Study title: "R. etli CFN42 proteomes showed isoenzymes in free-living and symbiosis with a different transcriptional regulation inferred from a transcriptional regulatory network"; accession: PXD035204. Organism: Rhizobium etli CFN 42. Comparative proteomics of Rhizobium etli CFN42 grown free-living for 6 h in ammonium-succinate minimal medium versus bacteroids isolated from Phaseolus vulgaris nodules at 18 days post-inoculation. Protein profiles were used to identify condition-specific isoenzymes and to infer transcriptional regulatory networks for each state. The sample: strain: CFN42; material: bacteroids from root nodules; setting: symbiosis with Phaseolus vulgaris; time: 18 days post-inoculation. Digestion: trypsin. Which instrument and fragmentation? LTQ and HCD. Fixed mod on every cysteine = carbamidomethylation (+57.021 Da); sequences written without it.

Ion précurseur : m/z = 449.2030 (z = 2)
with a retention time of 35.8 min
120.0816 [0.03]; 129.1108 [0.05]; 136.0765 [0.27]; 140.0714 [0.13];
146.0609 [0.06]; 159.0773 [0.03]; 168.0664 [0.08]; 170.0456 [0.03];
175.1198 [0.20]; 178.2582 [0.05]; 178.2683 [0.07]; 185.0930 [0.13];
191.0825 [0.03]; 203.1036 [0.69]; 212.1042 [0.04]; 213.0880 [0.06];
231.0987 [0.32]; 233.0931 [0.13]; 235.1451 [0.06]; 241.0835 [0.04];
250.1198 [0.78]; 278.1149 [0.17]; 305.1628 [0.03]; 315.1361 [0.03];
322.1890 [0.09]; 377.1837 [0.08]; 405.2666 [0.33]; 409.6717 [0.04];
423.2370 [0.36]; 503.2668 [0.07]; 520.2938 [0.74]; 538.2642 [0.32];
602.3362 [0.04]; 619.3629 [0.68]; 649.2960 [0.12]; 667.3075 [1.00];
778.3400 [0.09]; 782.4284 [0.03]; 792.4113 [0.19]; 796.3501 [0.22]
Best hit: TEEDTFR
ID confidence: 99%
Chemical formula: C37H56N10O16
Calculated monoisotopic mass: 896.3876 Da
Precursor error: +4.3 ppm
Explained intensity: 45%
Protein: Sarcosine oxidase gamma subunit protein (soxGch, Q2K481)
Residues: 152-158
Protein's organism: Rhizobium etli
Observed mass: 896.391 Da
Matched peaks: 120.0816: immonium F | 175.1198: y1 | 203.1036: a2 | 213.0880: b2-H2O | 231.0987: b2 | 305.1628: y2-NH3 | 322.1890: y2 | 423.2370: y3 | 538.2642: y4 | 649.2960: y5-H2O | 667.3075: y5 | 778.3400: y6-H2O | 796.3501: y6